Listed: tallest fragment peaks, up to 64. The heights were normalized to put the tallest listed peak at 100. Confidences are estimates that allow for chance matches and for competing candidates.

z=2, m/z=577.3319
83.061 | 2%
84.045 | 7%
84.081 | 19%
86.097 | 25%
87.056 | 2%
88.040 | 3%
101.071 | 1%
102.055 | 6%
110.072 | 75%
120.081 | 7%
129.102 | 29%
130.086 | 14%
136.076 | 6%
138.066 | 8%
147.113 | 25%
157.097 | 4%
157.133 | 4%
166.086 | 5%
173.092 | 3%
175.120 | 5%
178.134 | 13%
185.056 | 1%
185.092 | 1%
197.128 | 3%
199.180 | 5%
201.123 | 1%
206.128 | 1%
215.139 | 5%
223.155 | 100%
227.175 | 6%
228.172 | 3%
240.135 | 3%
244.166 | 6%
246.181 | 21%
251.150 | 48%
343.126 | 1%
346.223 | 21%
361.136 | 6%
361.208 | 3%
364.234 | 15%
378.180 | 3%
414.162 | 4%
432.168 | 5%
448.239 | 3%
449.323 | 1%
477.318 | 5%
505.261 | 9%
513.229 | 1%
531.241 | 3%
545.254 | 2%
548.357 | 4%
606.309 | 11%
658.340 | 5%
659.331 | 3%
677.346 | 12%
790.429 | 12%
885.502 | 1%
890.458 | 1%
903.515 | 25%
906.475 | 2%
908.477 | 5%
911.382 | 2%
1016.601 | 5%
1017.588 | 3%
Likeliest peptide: HIIIATGSDVK, probability 0.99
Matched intensity: 80%; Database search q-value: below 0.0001; Order not shown by the fragments: none
Annotated peaks: 147.113: y1, 246.181: y2, 361.208: y3, 448.239: y4, 505.261: y5, 606.309: y6, 677.346: y7, 790.429: y8, 903.515: y9, 1016.601: y10, 251.150: b2, 364.234: b3, 477.318: b4, 548.357: b5, 908.477: b9, 129.102: y1-H2O, 130.086: y1-NH3, 228.172: y2-H2O, 659.331: y7-H2O, 885.502: y9-H2O, 346.223: b3-H2O, 223.155: a2, 449.323: a4, 173.092: internal AT, 199.180: internal II-CO, 227.175: internal II, 361.136: internal TGSD, 84.081: imm(K-NH3), 86.097: imm(L/I), 88.040: imm(D), 110.072: imm(H)

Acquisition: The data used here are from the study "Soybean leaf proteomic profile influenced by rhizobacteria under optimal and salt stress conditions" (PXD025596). The sample was taken from Glycine max. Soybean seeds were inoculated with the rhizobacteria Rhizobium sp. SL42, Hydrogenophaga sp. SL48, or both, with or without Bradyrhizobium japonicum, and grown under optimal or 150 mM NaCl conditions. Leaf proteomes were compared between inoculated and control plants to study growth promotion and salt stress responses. Sample details: material: leaf; setting: growth chamber, vermiculite; time: 28 days after planting. Digestion: trypsin. These spectra were measured on Q Exactive HF.